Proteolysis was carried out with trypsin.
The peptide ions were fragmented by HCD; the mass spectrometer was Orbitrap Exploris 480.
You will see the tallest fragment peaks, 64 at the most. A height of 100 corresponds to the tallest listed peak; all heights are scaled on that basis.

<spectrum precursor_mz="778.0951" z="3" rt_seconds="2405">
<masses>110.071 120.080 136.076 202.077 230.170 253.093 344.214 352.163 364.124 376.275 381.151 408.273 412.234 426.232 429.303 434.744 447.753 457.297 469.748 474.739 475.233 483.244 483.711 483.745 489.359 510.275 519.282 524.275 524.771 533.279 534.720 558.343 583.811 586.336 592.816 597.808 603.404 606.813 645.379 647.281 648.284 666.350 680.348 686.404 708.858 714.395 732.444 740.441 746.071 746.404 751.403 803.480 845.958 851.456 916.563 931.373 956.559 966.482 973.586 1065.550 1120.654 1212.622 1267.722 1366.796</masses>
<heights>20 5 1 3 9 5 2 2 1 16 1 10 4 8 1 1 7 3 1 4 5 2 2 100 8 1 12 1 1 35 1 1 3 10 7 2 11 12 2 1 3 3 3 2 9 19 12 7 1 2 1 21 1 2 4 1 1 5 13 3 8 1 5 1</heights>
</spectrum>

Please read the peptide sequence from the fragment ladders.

A precursor at m/z 778.0951 with charge 3+ means a neutral mass of 2331.263 Da.

We read the y series from the C-terminus, starting from water plus a proton (19.018):
y1 376.275: +357.257 = K(+229.16)
y2 489.359: +113.084 = L/I
y3 603.404: +114.045 = N
y4 732.444: +129.040 = E
y5 803.480: +71.036 = A
y6 916.563: +113.083 = L/I
y7 973.586: +57.023 = G
y8 1120.654: +147.068 = F
y9 1267.722: +147.068 = F
y10 1366.796: +99.074 = V
From the last y ion to the intact peptide (MH+): 965.47 = residues not identified by this step

From a start of one proton (1.007), the b ions read from the N-terminal end:
b1 344.214: +343.207 = N with the terminal +229.16
b2 457.297: +113.083 = L/I
b3 586.336: +129.039 = E
b4 714.395: +128.059 = Q
b5 851.456: +137.061 = H
b6 966.482: +115.026 = D
b7 1065.550: +99.068 = V
b8 1212.622: +147.072 = F

The peptide comes out as (tmt)-NIEQHDVFFGIAENLK(tmt), calculated mass 2331.263 Da. Telling L from I takes more than these masses.

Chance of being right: 0.99
Fragment assignments: 110.071 [imm H]; 120.080 [imm F]; 230.170 [intact tag]; 253.093 [int(HD)]; 344.214 [b1]; 352.163 [int(HDV)]; 376.275 [y1]; 381.151 [int(QHD)]; 426.232 [b5 2+]; 429.303 [a2]; 457.297 [b2]; 474.739 [b6-H2O 2+]; 475.233 [b6-NH3 2+]; 483.745 [b6 2+]; 489.359 [y2]; 524.275 [b7-H2O 2+]; 524.771 [b7-NH3 2+]; 533.279 [b7 2+]; 558.343 [a3]; 586.336 [b3]; 597.808 [b8-H2O 2+]; 603.404 [y3]; 606.813 [b8 2+]; 680.348 [b9 2+]; 686.404 [a4]; 708.858 [b10 2+]; 714.395 [b4]; 732.444 [y4]; 803.480 [y5]; 851.456 [b5]; 916.563 [y6]; 956.559 [y7-NH3]; 966.482 [b6]; 973.586 [y7]; 1065.550 [b7]; 1120.654 [y8]; 1212.622 [b8]; 1267.722 [y9]; 1366.796 [y10]